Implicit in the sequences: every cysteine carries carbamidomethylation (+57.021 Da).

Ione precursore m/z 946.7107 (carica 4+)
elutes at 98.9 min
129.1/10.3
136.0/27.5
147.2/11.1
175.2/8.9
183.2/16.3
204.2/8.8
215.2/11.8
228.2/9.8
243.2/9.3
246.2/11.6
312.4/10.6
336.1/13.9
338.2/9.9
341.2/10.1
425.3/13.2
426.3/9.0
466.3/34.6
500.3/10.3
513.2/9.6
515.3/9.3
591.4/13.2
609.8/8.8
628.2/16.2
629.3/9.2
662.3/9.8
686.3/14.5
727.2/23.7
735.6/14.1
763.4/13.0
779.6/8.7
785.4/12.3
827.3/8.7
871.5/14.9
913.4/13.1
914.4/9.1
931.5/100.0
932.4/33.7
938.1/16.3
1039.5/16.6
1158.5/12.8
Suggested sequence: DGYYEVSVDKTNGEVTLAGGATSPLTGGLPATATEDVK
Probability correct: 90%
Could also be: none in contention
PTMs: none
Precursor error: -6.3 ppm
Matched intensity: 64%
Backbone bonds with an ion: 13 of 37
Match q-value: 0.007
Observed mass: 3782.814 Da
Matched peaks:
129.1/10.3 (y1-H2O)
136.0/27.5 (immonium Y)
147.2/11.1 (y1)
175.2/8.9 (none)
183.2/16.3 (none)
204.2/8.8 (none)
215.2/11.8 (none)
228.2/9.8 (y2-H2O)
243.2/9.3 (none)
246.2/11.6 (y2)
312.4/10.6 (none)
336.1/13.9 (b3)
338.2/9.9 (none)
341.2/10.1 (none)
425.3/13.2 (none)
426.3/9.0 (none)
466.3/34.6 (y9 2+)
500.3/10.3 (none)
513.2/9.6 (none)
515.3/9.3 (none)
591.4/13.2 (y5)
609.8/8.8 (none)
628.2/16.2 (b5)
629.3/9.2 (none)
662.3/9.8 (y6)
686.3/14.5 (b12 2+)
727.2/23.7 (b6)
735.6/14.1 (y15 2+)
763.4/13.0 (y7)
779.6/8.7 (b14 2+)
785.4/12.3 (none)
827.3/8.7 (none)
871.5/14.9 (none)
913.4/13.1 (b8)
914.4/9.1 (b8 13C)
931.5/100.0 (y9)
932.4/33.7 (y9 13C)
938.1/16.3 (none)
1039.5/16.6 (none)
1158.5/12.8 (y12 or b23 2+)

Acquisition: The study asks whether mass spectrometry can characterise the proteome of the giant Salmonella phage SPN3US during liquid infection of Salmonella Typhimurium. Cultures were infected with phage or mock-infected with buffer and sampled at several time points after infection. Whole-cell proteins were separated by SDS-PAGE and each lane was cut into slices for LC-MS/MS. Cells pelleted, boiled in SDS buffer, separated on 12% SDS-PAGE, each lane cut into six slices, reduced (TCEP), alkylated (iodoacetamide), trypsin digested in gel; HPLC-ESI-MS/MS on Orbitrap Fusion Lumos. Sample conditions: organism: Salmonella enterica serovar Typhimurium; material: cells; medium: M9CA medium with glucose. Proteolytic enzyme: trypsin. Instrument for these spectra: Orbitrap Fusion Lumos. Fragment masses are of low resolution, good to about 0.5 m/z.